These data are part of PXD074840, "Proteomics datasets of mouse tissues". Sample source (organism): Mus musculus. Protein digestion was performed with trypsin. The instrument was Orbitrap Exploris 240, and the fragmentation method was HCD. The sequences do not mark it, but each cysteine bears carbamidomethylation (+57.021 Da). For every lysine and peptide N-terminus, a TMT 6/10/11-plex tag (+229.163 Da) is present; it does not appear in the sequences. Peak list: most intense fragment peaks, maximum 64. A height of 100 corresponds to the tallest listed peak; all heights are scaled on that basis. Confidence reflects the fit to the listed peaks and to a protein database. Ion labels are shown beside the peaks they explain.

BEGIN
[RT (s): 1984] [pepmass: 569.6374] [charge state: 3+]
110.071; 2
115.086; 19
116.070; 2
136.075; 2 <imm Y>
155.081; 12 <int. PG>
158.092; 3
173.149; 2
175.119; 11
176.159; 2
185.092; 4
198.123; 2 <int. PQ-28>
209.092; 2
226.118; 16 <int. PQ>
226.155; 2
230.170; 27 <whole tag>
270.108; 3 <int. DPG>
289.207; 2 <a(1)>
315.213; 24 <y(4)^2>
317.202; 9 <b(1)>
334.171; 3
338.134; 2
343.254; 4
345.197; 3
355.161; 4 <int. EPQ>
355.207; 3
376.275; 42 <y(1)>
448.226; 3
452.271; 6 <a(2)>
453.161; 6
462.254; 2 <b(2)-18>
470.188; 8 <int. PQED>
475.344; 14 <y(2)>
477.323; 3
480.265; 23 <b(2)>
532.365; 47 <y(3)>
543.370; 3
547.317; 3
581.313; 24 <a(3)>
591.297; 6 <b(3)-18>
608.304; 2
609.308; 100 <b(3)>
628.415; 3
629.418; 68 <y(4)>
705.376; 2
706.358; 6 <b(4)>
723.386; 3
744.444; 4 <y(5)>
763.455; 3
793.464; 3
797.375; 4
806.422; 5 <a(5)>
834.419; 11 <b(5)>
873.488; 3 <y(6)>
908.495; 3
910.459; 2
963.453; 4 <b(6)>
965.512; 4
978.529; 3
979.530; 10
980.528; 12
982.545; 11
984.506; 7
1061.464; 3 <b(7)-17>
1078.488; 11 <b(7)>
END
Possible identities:
* SYEPQEDPGVK: secure
Mods: only the fixed ones
Theoretical neutral mass: 1705.8929 Da
Error: -1.5 ppm
Intensity explained: 76%
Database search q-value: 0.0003
Protein match: Transaldolase (Taldo1, Q93092)
Residues: 205-215
Species: Mus musculus
Neutral mass: 1705.890 Da
Residues the ladder does not order: none